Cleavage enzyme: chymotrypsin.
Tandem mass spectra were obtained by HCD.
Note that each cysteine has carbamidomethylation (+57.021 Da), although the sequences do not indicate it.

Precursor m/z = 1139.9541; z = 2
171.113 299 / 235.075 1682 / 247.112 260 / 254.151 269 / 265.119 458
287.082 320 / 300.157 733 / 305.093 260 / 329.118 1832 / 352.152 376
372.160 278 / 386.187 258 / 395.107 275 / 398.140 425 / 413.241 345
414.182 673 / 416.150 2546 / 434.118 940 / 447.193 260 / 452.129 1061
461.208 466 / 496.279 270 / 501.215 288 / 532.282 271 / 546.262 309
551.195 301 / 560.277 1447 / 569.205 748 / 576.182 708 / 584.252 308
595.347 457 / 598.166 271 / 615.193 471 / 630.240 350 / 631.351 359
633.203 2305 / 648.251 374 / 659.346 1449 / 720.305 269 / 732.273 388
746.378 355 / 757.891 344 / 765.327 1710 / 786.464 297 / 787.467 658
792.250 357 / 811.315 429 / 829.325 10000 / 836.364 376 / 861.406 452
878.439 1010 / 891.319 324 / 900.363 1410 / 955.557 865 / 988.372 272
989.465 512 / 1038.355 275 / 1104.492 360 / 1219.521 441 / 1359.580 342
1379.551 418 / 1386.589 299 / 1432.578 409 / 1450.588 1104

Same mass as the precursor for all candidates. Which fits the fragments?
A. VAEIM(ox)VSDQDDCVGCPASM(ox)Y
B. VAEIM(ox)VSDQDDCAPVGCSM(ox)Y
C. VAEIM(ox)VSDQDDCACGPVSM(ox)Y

Choice B (VAEIM(ox)VSDQDDCAPVGCSM(ox)Y). The number of matched b and y ions is 14 for A, 19 for B and 16 for C.

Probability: 0.99
Assignments: {"829.325": "y7", "416.150": "y3", "633.203": "y5", "329.118": "y2", "765.327": "y7-CH4SO", "235.075": "int(SM(ox))", "659.346": "b6", "560.277": "b5", "900.363": "y8", "1450.588": "b13", "452.129": "int(GCSM(ox))", "569.205": "y5-CH4SO", "300.157": "b3", "576.182": "y4", "414.182": "int(PVGC)", "989.465": "b9", "615.193": "y5-H2O", "461.208": "int(AEIM(ox))", "265.119": "y2-CH4SO", "595.347": "b6-CH4SO", "861.406": "b8", "1219.521": "b11", "811.315": "y7-H2O", "398.140": "y3-H2O", "1379.551": "b12", "1432.578": "b13-H2O", "732.273": "y6", "352.152": "y3-CH4SO", "836.364": "y8-CH4SO", "648.251": "int(PVGCSM(ox))", "1104.492": "b10", "631.351": "a6", "746.378": "b7", "413.241": "b4", "287.082": "int(GCS-H2O)", "171.113": "b2", "1386.589": "b13-CH4SO", "501.215": "int(PVGCS)", "395.107": "int(CSM(ox))", "532.282": "a5", "496.279": "b5-CH4SO", "254.151": "int(PVG)", "305.093": "int(GCS)", "247.112": "int(M(ox)V)"}